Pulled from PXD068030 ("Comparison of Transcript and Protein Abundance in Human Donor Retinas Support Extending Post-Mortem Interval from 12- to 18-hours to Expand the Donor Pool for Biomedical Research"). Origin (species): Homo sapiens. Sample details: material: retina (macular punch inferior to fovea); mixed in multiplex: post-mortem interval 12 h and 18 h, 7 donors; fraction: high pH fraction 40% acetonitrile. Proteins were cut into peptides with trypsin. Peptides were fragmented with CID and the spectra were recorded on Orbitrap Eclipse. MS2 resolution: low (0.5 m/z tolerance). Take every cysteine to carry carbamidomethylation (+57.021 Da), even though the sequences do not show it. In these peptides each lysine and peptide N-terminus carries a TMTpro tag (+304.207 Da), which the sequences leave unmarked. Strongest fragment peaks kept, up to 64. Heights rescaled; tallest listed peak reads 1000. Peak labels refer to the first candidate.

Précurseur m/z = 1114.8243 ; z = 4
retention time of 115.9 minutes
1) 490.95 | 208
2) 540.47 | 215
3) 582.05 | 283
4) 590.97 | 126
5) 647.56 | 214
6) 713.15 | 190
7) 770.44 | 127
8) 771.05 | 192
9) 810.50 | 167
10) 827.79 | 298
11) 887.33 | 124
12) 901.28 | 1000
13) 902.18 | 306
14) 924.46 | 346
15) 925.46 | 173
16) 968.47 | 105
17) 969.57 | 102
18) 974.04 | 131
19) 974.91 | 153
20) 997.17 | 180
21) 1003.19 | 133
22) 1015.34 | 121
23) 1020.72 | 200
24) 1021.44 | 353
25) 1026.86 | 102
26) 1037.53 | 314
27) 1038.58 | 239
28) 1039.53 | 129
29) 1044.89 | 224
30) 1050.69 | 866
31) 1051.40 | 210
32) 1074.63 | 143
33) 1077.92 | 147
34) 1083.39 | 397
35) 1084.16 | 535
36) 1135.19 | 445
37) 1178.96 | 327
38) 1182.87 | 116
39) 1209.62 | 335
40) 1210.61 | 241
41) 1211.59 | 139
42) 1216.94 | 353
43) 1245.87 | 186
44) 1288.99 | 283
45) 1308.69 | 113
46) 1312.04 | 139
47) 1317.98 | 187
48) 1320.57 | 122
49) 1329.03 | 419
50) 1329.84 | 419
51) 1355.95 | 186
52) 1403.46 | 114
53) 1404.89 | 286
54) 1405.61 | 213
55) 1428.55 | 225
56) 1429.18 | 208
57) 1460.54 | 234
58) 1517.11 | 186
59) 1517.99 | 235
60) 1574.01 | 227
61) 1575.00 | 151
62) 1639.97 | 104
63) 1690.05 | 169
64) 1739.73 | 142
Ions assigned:
m/z 810.50: y7
m/z 924.46: y8
m/z 1037.53: y9
m/z 1209.62: y11
m/z 1308.69: y12
m/z 1329.03: y25^2+
m/z 1517.11: y28^2+
m/z 490.95: b7^2+
m/z 540.47: b8^2+
m/z 590.97: b9^2+
m/z 713.15: b11^2+
m/z 770.44: b12^2+
m/z 827.79: b13^2+
m/z 901.28: b14^2+
m/z 1460.54: b24^2+
m/z 974.04: b24^3+
m/z 1003.19: b25^3+
m/z 1026.86: b26^3+
m/z 1050.69: b27^3+
m/z 1083.39: b28^3+
m/z 925.46: y8 M+1
m/z 1038.58: y9 M+1
m/z 1210.61: y11 M+1
First choice: AALPSHVVTMLDNFPTNLHPMSQLSAAVTALNSESNFAR
Certainty: highly likely
Runners-up: nothing close
Modifications: only the fixed ones
Chemical formula: C189[13C]7H312N52[15N]2O60S2
Theoretical neutral mass: 4455.2640 Da
Share of listed intensity explained: 43%
Bonds covered: 15 of 38
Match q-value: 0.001
Protein: Citrate synthase, mitochondrial (CS, O75390)
Residues: 145-183
Species: Homo sapiens
Neutral mass: 4455.268 Da
Order taken from the database: A1-V7, M10-L11, P15-L24, T29-A30, S33-R39